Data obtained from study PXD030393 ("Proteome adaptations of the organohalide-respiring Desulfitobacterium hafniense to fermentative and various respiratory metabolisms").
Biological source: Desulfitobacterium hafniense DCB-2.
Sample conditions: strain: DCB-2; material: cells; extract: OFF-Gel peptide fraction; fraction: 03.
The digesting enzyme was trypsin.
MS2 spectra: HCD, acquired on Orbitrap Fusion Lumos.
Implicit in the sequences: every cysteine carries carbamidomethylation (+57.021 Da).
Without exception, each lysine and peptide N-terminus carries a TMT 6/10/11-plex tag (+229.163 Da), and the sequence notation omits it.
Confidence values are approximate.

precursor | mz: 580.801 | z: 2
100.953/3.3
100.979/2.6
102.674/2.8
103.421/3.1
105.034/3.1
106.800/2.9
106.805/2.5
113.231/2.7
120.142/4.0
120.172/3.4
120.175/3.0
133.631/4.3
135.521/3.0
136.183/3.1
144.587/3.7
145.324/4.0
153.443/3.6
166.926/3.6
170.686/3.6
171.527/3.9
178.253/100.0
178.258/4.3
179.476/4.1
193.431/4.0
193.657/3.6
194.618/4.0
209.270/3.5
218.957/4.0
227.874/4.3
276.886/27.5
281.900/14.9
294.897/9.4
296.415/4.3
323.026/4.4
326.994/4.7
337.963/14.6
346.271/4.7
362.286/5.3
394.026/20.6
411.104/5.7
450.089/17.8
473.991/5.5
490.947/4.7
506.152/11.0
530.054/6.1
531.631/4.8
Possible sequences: no confident match